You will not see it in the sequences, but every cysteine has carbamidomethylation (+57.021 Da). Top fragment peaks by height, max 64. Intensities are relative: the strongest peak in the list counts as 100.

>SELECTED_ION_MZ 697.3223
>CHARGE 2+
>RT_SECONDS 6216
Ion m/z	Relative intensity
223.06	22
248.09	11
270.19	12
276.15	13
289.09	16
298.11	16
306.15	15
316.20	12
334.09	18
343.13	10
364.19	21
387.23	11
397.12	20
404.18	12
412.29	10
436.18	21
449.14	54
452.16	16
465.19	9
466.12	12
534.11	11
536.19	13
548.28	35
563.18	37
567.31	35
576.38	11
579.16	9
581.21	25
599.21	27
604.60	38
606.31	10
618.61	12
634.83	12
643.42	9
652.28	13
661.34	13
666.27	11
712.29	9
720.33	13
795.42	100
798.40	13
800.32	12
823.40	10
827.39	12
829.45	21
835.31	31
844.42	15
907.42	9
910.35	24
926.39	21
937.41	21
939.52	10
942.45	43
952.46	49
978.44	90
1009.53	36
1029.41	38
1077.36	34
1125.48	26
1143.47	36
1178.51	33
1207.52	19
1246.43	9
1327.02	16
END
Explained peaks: 276.15 y2 +EK, 404.18 y3 +Q, 567.31 y4 +Y, 795.42 y6 +ID, 942.45 y7 +F, 1029.41 y8 +S, 1143.47 y9 +N, 452.16 b4, 599.21 b5 +F, 712.29 b6 +I, 827.39 b7 +D, 1125.48 y9-H2O, 581.21 b5-H2O, 223.06 a2
Sequence: SYNSFIDYQEK (99%)
Elemental formula: C63H88N14O22
Theoretical neutral mass: 1392.6198 Da
Error: +7.4 ppm
Share of listed intensity explained: 30%
Bond coverage: 8 of 10
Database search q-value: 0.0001
Measured neutral mass: 1392.630 Da

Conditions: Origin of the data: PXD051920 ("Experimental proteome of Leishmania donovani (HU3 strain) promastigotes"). Species: Leishmania donovani. Experimental condition: strain: HU3; material: promastigote cells; time: mid-logarithmic growth phase; medium: RPMI with 10% fetal bovine serum and hemin. Digest: trypsin. Acquisition instrument: LTQ Orbitrap Velos. Fragments were measured at unit resolution, so match them within 0.5 m/z.